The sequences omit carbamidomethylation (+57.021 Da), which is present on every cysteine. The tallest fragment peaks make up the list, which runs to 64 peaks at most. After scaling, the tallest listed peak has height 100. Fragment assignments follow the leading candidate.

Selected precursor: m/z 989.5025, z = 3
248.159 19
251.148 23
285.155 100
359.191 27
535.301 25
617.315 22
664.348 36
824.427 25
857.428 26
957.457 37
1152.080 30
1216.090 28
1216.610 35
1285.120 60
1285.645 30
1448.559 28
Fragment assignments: 248.159 = y2 +TK | 1152.080 = y19^2 | 1216.610 = y20^2 +E | 1285.120 = y21^2 +H | 285.155 = b3 +VGQ | 535.301 = b5 +LH | 664.348 = b6 +E | 359.191 = y3-H2O | 617.315 = y5-NH3
Candidate: VGQLHEVLVRPDQ[Deamidated]LELTEDCKEETK, very low or VGQLHEVLVRPDQLELTEDCKEETK via the M+1 peak, very low
The 1 Da shift has two readings: isotope or deamidation.

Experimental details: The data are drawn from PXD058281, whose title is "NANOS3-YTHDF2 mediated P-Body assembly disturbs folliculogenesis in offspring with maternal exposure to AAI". Taxon: Mus musculus. The sample: extract: DDX6 immunoprecipitation. The proteins were cleaved with trypsin. Data were collected with HCD fragmentation on Q Exactive HF.